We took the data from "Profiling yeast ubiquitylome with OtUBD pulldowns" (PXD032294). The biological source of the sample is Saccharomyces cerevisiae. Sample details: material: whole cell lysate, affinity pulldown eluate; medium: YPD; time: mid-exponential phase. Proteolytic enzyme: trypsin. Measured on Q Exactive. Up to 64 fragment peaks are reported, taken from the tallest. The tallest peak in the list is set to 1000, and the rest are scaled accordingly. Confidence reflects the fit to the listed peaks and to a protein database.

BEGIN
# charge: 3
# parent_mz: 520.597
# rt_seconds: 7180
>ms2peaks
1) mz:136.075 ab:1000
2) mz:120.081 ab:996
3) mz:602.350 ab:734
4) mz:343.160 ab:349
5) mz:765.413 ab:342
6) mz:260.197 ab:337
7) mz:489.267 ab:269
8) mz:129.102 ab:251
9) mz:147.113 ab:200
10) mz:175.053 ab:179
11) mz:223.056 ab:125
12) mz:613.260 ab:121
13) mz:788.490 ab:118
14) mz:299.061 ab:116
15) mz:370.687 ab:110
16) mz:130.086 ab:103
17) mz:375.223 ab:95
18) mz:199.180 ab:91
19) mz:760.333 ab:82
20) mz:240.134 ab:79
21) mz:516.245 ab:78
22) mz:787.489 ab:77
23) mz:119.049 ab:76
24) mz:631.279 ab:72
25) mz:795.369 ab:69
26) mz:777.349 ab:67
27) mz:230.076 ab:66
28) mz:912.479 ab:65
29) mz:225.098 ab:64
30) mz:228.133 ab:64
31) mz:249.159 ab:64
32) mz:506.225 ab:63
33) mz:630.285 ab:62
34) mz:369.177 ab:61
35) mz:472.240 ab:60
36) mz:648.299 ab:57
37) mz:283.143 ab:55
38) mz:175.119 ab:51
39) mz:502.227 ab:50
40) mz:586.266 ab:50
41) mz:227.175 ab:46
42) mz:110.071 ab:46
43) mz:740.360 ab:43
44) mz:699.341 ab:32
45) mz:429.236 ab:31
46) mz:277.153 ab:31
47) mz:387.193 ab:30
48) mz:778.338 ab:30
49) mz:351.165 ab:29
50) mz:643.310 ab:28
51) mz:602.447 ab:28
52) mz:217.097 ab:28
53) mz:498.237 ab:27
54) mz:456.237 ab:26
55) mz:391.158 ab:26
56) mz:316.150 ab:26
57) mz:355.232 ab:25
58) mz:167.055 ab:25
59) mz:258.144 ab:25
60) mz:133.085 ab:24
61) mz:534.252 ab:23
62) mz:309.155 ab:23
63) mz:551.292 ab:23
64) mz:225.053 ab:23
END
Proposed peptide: EKEFNFYLNDLK (almost certain, 99%)
Modified residues: none; Formula: C73H106N16O22; Explained intensity: 74%; Bonds covered: 9 of 11; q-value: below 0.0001; Observed mass: 1558.769 Da
Ions assigned: imm(F) (120.081) | y1-H2O (129.102) | y1-NH3 (130.086) | imm(Y) (136.075) | y1 (147.113) | internal LN (228.133) | internal ND (230.076) | b2-H2O (240.134) | internal YL-CO (249.159) | b2 (258.144) | y2 (260.197) | internal YL (277.153) | internal LND (343.160) | b3-H2O (369.177) | y3 (375.223) | internal EFN (391.158) | y4-NH3 (472.240) | y4 (489.267) | internal YLND (506.225) | b4-H2O (516.245) | b4 (534.252) | y5 (602.350) | b5-H2O (630.285) | y10-NH3^2 (643.310) | b5 (648.299) | y6 (765.413) | b6-H2O (777.349) | b6-NH3 (778.338) | b6 (795.369) | y7 (912.479)